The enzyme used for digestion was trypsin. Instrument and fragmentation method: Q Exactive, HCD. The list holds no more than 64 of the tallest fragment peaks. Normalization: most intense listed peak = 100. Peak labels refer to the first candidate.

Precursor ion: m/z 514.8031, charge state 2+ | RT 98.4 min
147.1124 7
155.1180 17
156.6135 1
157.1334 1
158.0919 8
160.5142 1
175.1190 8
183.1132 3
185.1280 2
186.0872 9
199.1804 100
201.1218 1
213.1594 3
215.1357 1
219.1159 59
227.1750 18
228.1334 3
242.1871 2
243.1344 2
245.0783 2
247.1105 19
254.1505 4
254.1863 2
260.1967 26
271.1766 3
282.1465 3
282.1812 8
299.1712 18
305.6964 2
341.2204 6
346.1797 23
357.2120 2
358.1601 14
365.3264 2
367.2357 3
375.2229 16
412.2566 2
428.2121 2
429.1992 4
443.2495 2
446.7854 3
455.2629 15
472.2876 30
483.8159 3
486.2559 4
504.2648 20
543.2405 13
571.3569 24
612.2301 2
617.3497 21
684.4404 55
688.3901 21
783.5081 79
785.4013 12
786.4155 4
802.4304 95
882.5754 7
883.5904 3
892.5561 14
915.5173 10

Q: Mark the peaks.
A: y1 +K at 147.1124; y2 +L at 260.1967; y3 +D at 375.2229; y4 +E at 504.2648; y5 +L at 617.3497; y6 +A at 688.3901; y7 +N at 802.4304; y8 +I at 915.5173; b2 +LI at 227.1750; b3 +N at 341.2204; b4 +A at 412.2566; y2-H2O at 242.1871; y3-H2O at 357.2120; y4-H2O at 486.2559; y7-NH3 at 785.4013; a2 at 199.1804; internal AL-CO at 157.1334; internal NA-CO at 158.0919; internal AL at 185.1280; internal NA at 186.0872; internal IN at 228.1334; internal LE at 243.1344; internal ED at 245.0783; internal INA at 299.1712; internal LED at 358.1601; internal NALE at 428.2121; internal ALED at 429.1992

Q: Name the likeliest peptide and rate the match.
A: LINALEDLK, 0.99

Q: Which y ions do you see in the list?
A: y1, y2, y3, y4, y5, y6, y7 and y8.

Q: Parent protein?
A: DNA-directed RNA polymerase subunit Rpo1N (rpo1N, R9TC03, Methanomassiliicoccus intestinalis), residues 829 to 837.